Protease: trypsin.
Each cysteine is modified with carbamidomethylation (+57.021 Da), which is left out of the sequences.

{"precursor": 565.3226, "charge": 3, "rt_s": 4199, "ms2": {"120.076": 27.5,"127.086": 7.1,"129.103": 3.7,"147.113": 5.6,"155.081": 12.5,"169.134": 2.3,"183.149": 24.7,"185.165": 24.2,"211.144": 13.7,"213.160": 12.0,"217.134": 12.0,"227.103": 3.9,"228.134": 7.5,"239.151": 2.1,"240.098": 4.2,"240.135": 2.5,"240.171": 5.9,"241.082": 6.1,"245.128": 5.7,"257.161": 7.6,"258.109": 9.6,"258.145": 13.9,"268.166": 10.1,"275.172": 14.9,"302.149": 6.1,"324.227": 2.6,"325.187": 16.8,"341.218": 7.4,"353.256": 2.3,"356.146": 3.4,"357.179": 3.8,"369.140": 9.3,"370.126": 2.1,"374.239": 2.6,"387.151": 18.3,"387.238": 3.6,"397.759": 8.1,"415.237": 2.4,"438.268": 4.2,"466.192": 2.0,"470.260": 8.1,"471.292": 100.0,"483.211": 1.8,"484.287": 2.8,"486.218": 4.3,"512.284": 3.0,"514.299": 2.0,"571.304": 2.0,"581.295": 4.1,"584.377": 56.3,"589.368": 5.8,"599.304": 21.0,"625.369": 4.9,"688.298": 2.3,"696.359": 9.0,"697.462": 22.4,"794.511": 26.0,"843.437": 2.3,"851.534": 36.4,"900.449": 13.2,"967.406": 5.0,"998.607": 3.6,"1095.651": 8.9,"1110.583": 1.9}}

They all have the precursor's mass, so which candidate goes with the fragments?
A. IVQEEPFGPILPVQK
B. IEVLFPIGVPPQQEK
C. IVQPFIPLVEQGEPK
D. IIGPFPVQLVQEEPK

Select A (IVQEEPFGPILPVQK). Matched ions (b and y): 18 for A, 1 for B, 4 for C and 2 for D.

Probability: 0.99
Ion assignments:
| m/z | ion |
|---|---|
| 127.086 | internal-GP-CO |
| 129.103 | y1-H2O |
| 147.113 | y1 |
| 155.081 | internal-GP |
| 183.149 | internal-PI-CO |
| 185.165 | a2 |
| 211.144 | internal-PI |
| 213.160 | b2 |
| 217.134 | internal-PF-CO |
| 227.103 | internal-EP |
| 228.134 | internal-VQ |
| 240.098 | internal-QE-H2O |
| 245.128 | internal-PF |
| 257.161 | y2-H2O |
| 258.109 | internal-QE |
| 258.145 | y2-NH3 |
| 268.166 | internal-GPI |
| 275.172 | y2 |
| 302.149 | internal-PFG |
| 324.227 | internal-PIL |
| 325.187 | internal-PVQ |
| 341.218 | b3 |
| 356.146 | internal-EEP |
| 357.179 | internal-VQE |
| 369.140 | internal-QEE-H2O |
| 374.239 | y3 |
| 387.151 | internal-QEE |
| 397.759 | y7++ |
| 415.237 | internal-FGPI |
| 438.268 | internal-LPVQ |
| 470.260 | b4 |
| 471.292 | y4 |
| 486.218 | internal-VQEE |
| 512.284 | internal-PFGPI |
| 581.295 | b5-H2O |
| 584.377 | y5 |
| 599.304 | b5 |
| 625.369 | internal-PFGPIL |
| 696.359 | b6 |
| 697.462 | y6 |
| 794.511 | y7 |
| 851.534 | y8 |
| 900.449 | b8 |
| 998.607 | y9 |
| 1095.651 | y10 |
| 1110.583 | b10 |